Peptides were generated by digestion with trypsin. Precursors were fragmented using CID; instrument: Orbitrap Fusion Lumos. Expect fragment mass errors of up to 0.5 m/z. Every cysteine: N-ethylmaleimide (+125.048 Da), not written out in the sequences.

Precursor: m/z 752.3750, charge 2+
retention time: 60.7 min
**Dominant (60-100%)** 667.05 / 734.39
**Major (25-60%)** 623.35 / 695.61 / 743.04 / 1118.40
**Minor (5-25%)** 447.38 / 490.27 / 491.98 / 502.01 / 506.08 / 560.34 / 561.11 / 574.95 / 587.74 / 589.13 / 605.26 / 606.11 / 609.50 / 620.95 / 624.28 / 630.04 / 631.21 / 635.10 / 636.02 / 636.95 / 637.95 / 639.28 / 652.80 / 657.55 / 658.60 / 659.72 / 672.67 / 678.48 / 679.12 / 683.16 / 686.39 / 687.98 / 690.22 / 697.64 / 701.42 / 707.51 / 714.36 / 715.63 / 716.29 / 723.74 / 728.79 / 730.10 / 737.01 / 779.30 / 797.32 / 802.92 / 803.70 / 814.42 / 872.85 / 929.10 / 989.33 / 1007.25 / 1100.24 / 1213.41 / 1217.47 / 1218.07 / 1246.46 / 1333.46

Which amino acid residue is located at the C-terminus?
Lysine [K].

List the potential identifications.
NATVEWIDGNLGSK
Chance of being right: 99%
Alternatives: none

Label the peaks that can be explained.
743.04 = parent-18^2; 1118.40 = y10; 695.61 = y13^2; 690.22 = y7; 989.33 = y9; 659.72 = y12^2; 574.95 = y6; 701.42 = b6; 609.50 = y11^2; 683.16 = b6-18; 1213.41 = b11; 1217.47 = y11; 814.42 = b7; 797.32 = b7-17

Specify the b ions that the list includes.
b6, b7 and b11.

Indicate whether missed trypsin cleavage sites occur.
No missed sites.

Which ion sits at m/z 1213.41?
m/z 1213.41 is identified as b11, representing the first 11 residues (NATVEWIDGNL), charge 1+.